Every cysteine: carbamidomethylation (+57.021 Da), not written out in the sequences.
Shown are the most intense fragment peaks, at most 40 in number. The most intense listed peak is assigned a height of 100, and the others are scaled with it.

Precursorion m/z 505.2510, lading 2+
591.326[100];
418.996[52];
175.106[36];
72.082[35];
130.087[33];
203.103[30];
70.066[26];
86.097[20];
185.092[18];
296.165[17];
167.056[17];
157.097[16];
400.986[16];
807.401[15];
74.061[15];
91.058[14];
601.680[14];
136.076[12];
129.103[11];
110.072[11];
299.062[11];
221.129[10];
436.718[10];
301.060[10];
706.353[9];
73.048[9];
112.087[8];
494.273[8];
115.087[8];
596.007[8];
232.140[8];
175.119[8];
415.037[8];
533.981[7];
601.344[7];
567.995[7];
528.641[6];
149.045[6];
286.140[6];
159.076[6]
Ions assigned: y1 175.12, y2 232.14, y4 494.27, y5 591.33, y5²⁺ 296.17, y6 706.35, y7 807.40, b2 203.10, b2-H2O 185.09, b3-H2O 286.14, a1 74.06, a2 175.11, VG-CO internal 129.10, VG internal 157.10, immonium P 70.07, immonium V 72.08, immonium R-NH3 112.09, immonium Y 136.08
Proposed peptide: TTTDPYVGR (confident)
Mods: none | Molecular formula: C43H68N12O16 | Mass error: -0.2 ppm | Bond coverage: 6 of 8 | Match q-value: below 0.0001 | Protein: Elongation factor G (FRAAL2131, Q0RNV6) | Order not fixed by the main ion series: Y6-V7

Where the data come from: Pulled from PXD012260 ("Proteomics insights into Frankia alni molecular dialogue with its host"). The analysed material came from Frankia alni ACN14a. Sample conditions: strain: ACN14a. The proteins underwent trypsin digestion. Acquired on Q Exactive.